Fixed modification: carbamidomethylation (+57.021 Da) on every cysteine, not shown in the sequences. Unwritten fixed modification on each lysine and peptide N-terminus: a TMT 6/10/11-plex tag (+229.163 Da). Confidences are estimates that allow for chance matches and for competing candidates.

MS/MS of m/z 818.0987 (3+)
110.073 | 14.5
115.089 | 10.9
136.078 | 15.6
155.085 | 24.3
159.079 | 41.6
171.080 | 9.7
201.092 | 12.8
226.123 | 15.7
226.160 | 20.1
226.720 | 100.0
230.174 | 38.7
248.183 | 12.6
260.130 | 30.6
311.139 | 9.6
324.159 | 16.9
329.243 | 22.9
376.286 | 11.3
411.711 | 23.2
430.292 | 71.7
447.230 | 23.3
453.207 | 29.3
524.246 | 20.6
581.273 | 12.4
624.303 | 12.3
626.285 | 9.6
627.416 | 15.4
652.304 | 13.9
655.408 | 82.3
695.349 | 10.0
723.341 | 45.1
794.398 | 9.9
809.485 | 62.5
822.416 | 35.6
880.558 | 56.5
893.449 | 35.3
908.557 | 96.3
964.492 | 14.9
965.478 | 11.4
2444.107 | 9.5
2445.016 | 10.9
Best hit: VTPQPGVPPEEAGAAVAAESSTGT
Conf.: very likely, 90%
Modifications: only the fixed ones
Molecular formula: C102[13C]4H171N26[15N]O39
Theoretical neutral mass: 2451.2332 Da
Explained intensity: 71%
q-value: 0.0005
Observed mass: 2451.274 Da
Peptide ends: one end was not made by the enzyme
Residues whose order the peaks leave open: P3-Q4, P5-G6, P8-G13, E19-T24
Peak identities: 155.085 int(PG) | 159.079 y2-H2O+ | 201.092 int(EA) | 226.123 int(PQ) | 230.174 whole tag | 260.130 y3-H2O+ | 324.159 int(PPE) | 329.243 b1+ | 430.292 b2+ | 453.207 int(PPEE) | 524.246 int(PPEEA) | 581.273 y6+ | 627.416 a4+ | 652.304 y7+ | 655.408 b4+ | 723.341 y8+ | 809.485 b6+ | 822.416 y9+ | 880.558 a7+ | 893.449 y10+ | 908.557 b7+ | 964.492 y11+

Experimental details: Sampled organism(s): Arabidopsis thaliana. Proteolytic enzyme: trypsin. Spectra were recorded on Q Exactive using HCD fragmentation.